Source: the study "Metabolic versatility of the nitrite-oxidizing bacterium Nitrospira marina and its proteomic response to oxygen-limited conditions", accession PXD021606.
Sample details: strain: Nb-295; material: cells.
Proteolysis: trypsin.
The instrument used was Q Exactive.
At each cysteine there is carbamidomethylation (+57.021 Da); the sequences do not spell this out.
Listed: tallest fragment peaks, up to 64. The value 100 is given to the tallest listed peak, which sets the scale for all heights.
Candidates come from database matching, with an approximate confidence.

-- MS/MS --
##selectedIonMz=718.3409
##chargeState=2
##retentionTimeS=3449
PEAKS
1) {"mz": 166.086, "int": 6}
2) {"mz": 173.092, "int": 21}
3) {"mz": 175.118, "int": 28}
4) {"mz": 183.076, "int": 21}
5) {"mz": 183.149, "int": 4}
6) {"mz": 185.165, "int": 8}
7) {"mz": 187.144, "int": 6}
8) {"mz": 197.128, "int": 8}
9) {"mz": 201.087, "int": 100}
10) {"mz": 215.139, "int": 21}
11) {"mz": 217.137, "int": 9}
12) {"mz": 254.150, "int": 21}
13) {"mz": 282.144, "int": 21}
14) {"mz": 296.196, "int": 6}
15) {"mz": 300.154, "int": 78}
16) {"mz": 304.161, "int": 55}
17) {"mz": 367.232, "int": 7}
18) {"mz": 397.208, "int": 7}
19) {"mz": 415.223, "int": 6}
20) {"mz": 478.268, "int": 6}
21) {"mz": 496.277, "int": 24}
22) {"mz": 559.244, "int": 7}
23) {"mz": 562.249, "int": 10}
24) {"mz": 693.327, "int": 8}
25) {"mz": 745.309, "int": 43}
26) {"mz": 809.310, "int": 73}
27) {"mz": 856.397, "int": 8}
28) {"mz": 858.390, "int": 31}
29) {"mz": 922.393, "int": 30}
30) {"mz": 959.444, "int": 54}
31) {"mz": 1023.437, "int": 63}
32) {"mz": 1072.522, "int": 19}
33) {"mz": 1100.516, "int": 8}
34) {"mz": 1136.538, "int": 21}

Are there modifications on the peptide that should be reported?
Yes. On the peptide: oxidation on M9.

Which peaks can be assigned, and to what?
175.118: y1, 304.161: y2, 809.310: y7, 922.393: y8, 1023.437: y9, 201.087: b2, 300.154: b3, 559.244: y5-64, 745.309: y7-64, 858.390: y8-64, 959.444: y9-64, 1072.522: y10-64, 183.076: b2-18, 282.144: b3-18, 496.277: b5-18, 173.092: a2, 187.144: int(IT-28), 197.128: int(IT-18), 215.139: int(IT)

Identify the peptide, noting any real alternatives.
{"EAVITLGEM[+15.9949]GDER": "99%"}

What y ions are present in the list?
y1, y2, y7, y8 and y9.

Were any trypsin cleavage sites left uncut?
None.

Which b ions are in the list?
b2 and b3.